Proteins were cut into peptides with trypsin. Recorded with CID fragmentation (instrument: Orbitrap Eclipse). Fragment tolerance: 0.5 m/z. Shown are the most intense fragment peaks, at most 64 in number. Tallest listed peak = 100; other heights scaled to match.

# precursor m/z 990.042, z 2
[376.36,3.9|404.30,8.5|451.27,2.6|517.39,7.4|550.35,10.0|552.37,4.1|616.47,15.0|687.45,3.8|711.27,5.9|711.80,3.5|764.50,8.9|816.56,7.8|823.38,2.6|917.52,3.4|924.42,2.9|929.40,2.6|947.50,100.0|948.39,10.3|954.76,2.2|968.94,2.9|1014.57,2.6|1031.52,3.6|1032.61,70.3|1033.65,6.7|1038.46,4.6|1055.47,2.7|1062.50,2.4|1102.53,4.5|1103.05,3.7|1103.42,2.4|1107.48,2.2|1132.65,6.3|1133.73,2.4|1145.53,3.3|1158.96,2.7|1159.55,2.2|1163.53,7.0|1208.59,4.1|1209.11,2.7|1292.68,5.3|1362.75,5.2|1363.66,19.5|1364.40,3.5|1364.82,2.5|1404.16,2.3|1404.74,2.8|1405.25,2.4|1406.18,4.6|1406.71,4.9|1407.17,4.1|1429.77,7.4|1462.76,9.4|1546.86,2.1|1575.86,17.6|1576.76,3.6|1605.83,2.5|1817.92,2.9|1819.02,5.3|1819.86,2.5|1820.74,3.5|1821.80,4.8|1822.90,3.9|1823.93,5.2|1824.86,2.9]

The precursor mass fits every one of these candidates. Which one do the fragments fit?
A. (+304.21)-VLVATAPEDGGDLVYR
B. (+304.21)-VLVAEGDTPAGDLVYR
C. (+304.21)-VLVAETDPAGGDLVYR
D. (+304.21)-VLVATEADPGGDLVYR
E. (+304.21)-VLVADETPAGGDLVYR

Option C.

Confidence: 99%
Peaks accounted for: y9 at 947.50, b7 at 1032.61, y13 at 1363.66, y15 at 1575.86, b3 at 616.47, y9 M+1 at 948.39, y4 at 550.35, y14 at 1462.76, b1 at 404.30, b5 at 816.56, b2 at 517.39, b12 at 1429.77, y11 at 1163.53, b7 M+1 at 1033.65, y12 at 1292.68, a1 at 376.36, b4 at 687.45, y15 M+1 at 1576.76, b6 at 917.52, y11-H2O at 1145.53, b7-H2O at 1014.57, y10 at 1062.50